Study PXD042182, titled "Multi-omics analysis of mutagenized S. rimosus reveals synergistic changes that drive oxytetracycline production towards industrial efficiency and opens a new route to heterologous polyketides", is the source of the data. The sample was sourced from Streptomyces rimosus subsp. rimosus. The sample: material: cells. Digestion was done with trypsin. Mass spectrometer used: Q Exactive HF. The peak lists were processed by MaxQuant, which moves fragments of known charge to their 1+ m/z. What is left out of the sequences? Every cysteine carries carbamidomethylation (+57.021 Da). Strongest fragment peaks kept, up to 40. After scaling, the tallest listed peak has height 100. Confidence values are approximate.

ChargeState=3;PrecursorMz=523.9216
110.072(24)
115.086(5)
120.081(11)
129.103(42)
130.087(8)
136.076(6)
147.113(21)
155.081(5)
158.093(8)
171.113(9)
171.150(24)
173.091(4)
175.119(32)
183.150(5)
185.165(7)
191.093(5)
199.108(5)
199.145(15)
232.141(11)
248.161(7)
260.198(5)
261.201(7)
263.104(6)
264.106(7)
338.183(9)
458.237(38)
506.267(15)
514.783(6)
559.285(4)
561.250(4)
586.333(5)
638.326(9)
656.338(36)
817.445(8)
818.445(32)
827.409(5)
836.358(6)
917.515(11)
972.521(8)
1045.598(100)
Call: VVATAGDEGNPTPEGR
Estimated probability: 0.90
Runners-up: nothing close
Elemental formula: C64H104N20O26
Monoisotopic mass: 1568.7431 Da
Mass error: -0.1 ppm
Explained intensity: 32%
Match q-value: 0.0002
Source protein: 2OG-Fe dioxygenase family protein (SRIMR7_09500, A0ABY3YYJ8)
Protein positions: 160-175
Species: Streptomyces rimosus
Peak annotations: 158.093 y_1-NH3; 171.150 a_2; 175.119 y_1; 199.145 b_2; 232.141 y_2; 458.237 y_4; 559.285 y_5; 638.326 y_6-H2O; 656.338 y_6; 827.409 y_8